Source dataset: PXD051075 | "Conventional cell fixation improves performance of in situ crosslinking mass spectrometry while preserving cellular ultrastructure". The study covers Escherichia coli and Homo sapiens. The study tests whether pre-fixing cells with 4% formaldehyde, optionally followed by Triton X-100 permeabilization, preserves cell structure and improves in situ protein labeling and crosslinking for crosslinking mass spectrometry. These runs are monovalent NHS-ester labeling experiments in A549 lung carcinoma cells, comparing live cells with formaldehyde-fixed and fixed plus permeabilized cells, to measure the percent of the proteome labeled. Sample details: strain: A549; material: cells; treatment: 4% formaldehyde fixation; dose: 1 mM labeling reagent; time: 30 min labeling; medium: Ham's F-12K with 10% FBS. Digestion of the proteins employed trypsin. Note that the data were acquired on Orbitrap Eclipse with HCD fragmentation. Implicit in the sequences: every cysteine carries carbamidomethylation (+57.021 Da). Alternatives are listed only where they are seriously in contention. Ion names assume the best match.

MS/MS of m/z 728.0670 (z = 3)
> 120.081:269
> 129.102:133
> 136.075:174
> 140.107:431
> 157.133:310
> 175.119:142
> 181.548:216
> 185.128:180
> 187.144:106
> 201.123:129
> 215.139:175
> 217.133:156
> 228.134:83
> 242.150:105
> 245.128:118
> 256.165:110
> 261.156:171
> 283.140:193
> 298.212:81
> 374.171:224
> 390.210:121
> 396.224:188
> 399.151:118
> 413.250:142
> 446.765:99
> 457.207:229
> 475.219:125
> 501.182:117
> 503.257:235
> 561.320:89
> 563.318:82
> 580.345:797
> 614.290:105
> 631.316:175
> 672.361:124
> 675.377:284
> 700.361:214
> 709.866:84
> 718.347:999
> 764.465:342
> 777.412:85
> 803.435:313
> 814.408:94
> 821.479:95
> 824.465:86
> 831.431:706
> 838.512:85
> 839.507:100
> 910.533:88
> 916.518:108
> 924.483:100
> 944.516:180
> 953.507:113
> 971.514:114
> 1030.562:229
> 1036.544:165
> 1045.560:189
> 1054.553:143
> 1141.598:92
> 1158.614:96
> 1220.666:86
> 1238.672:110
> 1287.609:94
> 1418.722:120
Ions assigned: imm F = 120.081, y1-H2O = 129.102, a2 = 157.133, b2 = 185.128, internal-TL-CO = 187.144, internal-LS = 201.123, internal-TL = 215.139, internal-PF-CO = 217.133, internal-QL = 242.150, internal-PF = 245.128, y3 = 261.156, internal-PGQ = 283.140, internal-LK[Propionyl] = 298.212, internal-PFE = 374.171, internal-LPGQ = 396.224, internal-PFET = 475.219, y5 = 503.257, b6-NH3 = 563.318, b6 = 580.345, y6-NH3 = 614.290, y6 = 631.316, y13 2+ = 709.866, y7 = 718.347, b7 = 764.465, y8-NH3 = 814.408, y8 = 831.431, y9 = 944.516, y10 = 1045.560, b11-H2O = 1220.666, b11 = 1238.672, y13 = 1418.722
Best candidate: ALPGQLK[Propionyl]PFETLLSQNQGGK - fairly high, 90%
Molecular formula: C98H160N26O30; Share of listed intensity explained: 59%; Bonds covered: 10 of 19; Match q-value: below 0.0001; Protein: Glutathione S-transferase P (GSTP1, P09211); Residues: 122-141; Observed mass: 2181.179 Da; Residues the ladder does not order: A1-L2, P3-L6, P8-E10, N16-Q17, G18-K20